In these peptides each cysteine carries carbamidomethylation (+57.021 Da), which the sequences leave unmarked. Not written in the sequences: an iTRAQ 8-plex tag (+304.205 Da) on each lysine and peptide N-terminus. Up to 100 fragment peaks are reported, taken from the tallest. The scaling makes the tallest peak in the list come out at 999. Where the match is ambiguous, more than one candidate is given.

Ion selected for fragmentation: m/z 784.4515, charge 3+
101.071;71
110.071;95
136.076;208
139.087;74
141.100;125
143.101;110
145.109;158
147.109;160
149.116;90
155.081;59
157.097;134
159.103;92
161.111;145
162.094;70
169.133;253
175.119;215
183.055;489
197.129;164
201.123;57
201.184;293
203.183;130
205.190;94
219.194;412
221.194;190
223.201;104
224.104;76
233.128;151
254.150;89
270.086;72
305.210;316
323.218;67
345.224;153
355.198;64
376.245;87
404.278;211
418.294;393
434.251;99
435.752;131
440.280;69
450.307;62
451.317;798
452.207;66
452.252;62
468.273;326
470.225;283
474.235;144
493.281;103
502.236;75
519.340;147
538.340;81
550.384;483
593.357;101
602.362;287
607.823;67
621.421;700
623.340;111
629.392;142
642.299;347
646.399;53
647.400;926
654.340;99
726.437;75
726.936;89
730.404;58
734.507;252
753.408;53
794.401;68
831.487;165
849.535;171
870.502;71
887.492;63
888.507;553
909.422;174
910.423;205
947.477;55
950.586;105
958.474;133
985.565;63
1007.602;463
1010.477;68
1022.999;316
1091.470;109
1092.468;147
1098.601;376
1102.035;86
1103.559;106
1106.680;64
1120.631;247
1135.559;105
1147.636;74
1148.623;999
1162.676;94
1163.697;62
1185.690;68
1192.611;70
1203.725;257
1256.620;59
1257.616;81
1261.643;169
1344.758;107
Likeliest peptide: LTQPSGPYPVGTDIAVK (confident)
Modified residues: only the fixed ones
Molecular formula: C93[13C]14H175N25[15N]2O31
Monoisotopic mass: 2350.3358 Da
Bond coverage: 15 of 16
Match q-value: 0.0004
Protein's organism: Phaeodactylum tricornutum
Neutral mass: 2350.333 Da
Order not shown by the fragments: P4-S5
Explained peaks: {"y1": 451.317, "y2": 550.384, "y3": 621.421, "y4": 734.507, "y5": 849.535, "y6": 950.586, "y7": 1007.602, "y8": 1106.680, "y9": 1203.725, "y9 2+": 602.362, "b1": 418.294, "b2": 519.340, "b3": 647.400, "b5": 831.487, "b6": 888.507, "b7": 985.565, "b8": 1148.623, "b10": 1344.758, "y9-H2O 2+": 593.357, "b3-H2O": 629.392, "b4-H2O": 726.437, "b6-H2O": 870.502, "a8": 1120.631, "int. GP": 155.081, "int. VG": 157.097, "int. PV-CO": 169.133, "int. PV": 197.129, "int. PVG": 254.150, "int. PVGT": 355.198, "int. PVGTD": 470.225, "immonium Q": 101.071, "immonium Y": 136.076, "tag ion": 305.210}

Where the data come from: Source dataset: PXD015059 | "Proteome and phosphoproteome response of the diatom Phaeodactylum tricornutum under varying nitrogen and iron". Sample origin: Phaeodactylum tricornutum. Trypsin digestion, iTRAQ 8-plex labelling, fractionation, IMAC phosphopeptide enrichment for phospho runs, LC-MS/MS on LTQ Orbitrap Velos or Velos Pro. Proteolysis: trypsin. Spectra were acquired on LTQ Orbitrap Velos.